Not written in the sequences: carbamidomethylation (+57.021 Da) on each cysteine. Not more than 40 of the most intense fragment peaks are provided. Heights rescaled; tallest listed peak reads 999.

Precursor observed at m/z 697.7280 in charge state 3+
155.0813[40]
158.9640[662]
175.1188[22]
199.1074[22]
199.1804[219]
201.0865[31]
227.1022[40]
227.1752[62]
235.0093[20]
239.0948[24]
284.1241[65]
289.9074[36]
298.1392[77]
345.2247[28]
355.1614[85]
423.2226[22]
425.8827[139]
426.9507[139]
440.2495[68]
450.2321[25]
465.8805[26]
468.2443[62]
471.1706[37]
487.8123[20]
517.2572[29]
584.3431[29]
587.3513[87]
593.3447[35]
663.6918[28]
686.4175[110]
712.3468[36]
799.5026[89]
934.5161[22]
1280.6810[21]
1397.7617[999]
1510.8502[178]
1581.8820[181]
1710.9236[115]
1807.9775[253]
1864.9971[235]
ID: LLGPEALPDEEKLVLEVAR
Certainty: secure, 99%
Lower-ranked matches: n/a
Mods: none
Molecular formula: C94H159N23O30
Calculated mass: 2090.1623 Da
Backbone bonds with an ion: 12 of 18
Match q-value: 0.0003
Precursor neutral mass: 2090.162 Da
Fragment matches:
155.0813[40] (GP internal)
158.9640[662] (n/a)
175.1188[22] (y1)
199.1074[22] (PE-CO internal)
199.1804[219] (a2)
201.0865[31] (EA internal)
227.1022[40] (PE internal)
227.1752[62] (b2)
235.0093[20] (n/a)
239.0948[24] (n/a)
284.1241[65] (GPE internal)
289.9074[36] (n/a)
298.1392[77] (PEA internal)
345.2247[28] (y3)
355.1614[85] (GPEA internal)
423.2226[22] (n/a)
425.8827[139] (n/a)
426.9507[139] (n/a)
440.2495[68] (n/a)
450.2321[25] (n/a)
465.8805[26] (n/a)
468.2443[62] (n/a)
471.1706[37] (PDEE internal)
487.8123[20] (n/a)
517.2572[29] (n/a)
584.3431[29] (y10-H2O++)
587.3513[87] (y5)
593.3447[35] (y10++)
663.6918[28] (n/a)
686.4175[110] (y6)
712.3468[36] (PDEEKL internal)
799.5026[89] (y7)
934.5161[22] (n/a)
1280.6810[21] (n/a)
1397.7617[999] (y12)
1510.8502[178] (y13)
1581.8820[181] (y14)
1710.9236[115] (y15)
1807.9775[253] (y16)
1864.9971[235] (y17)

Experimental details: Sample: Nitrososphaera viennensis EN76. The sample: strain: EN76; material: membrane fraction; medium: freshwater medium with ammonium chloride and pyruvate; setting: continuous bioreactor culture; extract: n-dodecyl-beta-D-maltoside solubilised membrane proteins, gel bands. Proteins were cut into peptides with trypsin. Data were collected on Q Exactive HF. Multiply charged fragments may be listed at their singly charged m/z, since the data were charge-deconvoluted.